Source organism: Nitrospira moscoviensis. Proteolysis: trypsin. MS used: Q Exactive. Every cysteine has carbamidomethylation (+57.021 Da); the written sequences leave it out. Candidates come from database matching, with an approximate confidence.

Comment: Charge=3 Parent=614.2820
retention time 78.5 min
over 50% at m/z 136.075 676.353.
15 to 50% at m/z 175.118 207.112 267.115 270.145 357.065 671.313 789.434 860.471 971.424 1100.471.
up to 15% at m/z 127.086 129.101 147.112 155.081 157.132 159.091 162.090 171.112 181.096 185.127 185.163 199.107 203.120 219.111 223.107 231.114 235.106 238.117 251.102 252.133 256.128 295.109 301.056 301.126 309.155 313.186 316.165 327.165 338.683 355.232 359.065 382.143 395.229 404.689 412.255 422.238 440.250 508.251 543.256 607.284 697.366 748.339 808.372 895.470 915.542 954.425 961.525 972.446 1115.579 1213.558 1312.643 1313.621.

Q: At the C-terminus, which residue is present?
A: Residue: arginine (R).

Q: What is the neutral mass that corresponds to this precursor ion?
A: 1839.824 Da, calculated as (m/z − 1.00728) × 3.

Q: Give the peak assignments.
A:
175.118	y1 +R
508.251	y4 +GFE
671.313	y5 +Y
808.372	y6 +H
404.689	y6++
971.424	y7 +Y
1100.471	y8 +E
1213.558	y9 +I
607.284	y9++
1312.643	y10 +V
235.106	b2 +FS
207.112	a2
382.143	int. SYM
543.256	int. IEYH
136.075	Imm-Y

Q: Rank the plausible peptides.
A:
- FSYMVIEYHYGFER [almost certain, 99%]
Likely co-fragmented peptide: IGPTAIPAFWR, charge 2, m/z 614.84; its peaks: b2 171.112, b5 440.250, y5 676.353, y6 789.434, y7 860.471, y8 961.525